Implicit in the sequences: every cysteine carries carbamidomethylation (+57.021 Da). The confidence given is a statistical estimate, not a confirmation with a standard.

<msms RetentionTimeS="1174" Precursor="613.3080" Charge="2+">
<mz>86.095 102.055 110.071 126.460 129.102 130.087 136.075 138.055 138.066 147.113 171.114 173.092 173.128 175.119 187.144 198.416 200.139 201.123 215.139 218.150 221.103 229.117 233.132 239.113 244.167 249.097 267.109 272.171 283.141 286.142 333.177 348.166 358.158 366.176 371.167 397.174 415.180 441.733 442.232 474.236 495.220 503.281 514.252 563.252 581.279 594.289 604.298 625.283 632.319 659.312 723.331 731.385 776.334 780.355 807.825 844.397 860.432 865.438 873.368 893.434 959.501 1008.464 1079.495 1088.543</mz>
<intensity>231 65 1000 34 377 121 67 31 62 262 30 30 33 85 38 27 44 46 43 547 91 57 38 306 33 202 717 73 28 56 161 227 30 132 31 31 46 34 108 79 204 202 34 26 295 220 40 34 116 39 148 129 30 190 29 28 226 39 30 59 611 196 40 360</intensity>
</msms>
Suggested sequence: HEVEVEGLDAK
Match confidence: almost certain
Could also be: n/a
Modifications: none; Calculated mass: 1224.5986 Da; Error: +2.3 ppm; Intensity explained: 83%; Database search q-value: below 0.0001; From protein: Rieske domain-containing protein (SMACR_09295, A0A8S9A1D5); Protein positions: 75-85; Neutral mass: 1224.601 Da; Order taken from the database: none
Peak assignments:
m/z 110.07: imm H
m/z 267.11: b2
m/z 959.50: y9
m/z 218.15: y2
m/z 129.10: y1-H2O
m/z 1088.54: y10
m/z 239.11: a2
m/z 147.11: y1
m/z 86.10: imm L/I
m/z 348.17: b3-H2O
m/z 860.43: y8
m/z 594.29: b5
m/z 495.22: b4
m/z 249.10: b2-H2O
m/z 503.28: y5
m/z 1008.46: b9
m/z 780.36: b7
m/z 333.18: y3
m/z 723.33: b6
m/z 366.18: b3
m/z 731.39: y7
m/z 130.09: y1-NH3
m/z 632.32: y6
m/z 102.06: imm E
m/z 893.43: b8
m/z 229.12: internal EV
m/z 286.14: internal VEG
m/z 201.12: y2-NH3
m/z 415.18: internal EVEG
m/z 200.14: y2-H2O
m/z 1079.50: b10
m/z 604.30: prec-H2O^2
m/z 865.44: a8
m/z 358.16: internal EVE
m/z 171.11: internal GL

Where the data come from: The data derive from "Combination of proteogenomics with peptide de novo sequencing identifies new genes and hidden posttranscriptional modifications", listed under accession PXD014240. The biological source of the sample is Sordaria macrospora. Sample conditions: strain: R19027 (wild type); genotype: wild type; genome: PRJNA391581; material: mycelium; time: 7 days; medium: BMM liquid medium; method: trypsin digestion, pH 8. Protein cleavage by trypsin.